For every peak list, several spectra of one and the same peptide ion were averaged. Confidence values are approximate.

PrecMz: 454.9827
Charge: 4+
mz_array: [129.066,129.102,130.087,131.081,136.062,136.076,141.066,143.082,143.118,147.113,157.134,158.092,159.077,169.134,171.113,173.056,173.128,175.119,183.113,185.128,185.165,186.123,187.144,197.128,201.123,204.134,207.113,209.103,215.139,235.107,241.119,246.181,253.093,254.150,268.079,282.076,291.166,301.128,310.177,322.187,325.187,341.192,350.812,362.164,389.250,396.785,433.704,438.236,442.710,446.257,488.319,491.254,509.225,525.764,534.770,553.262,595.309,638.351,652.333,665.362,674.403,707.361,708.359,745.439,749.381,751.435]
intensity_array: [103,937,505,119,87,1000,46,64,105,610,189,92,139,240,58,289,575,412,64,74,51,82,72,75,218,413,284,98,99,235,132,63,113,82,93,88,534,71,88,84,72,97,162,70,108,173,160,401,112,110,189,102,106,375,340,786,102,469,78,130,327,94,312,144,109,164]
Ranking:
1. LAHGGHLTHGSPVN[Deamidated]FSGK	confident, 99%
Mods: deamidation on N14 | Formula: C80H121N25O24 | Bonds covered: 10 of 17
Identified fragments: 147.113 y1, 204.134 y2, 291.166 y3, 438.236 y4, 553.262 y5, 652.333 y6, 749.381 y7, 185.128 b2, 322.187 b3, 491.254 b10++, 534.770 b11++, 129.102 y1-H2O, 130.087 y1-NH3, 186.123 y2-H2O, 525.764 b11-H2O++, 157.134 a2

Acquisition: The sample comes from Escherichia coli. Fragmented using HCD.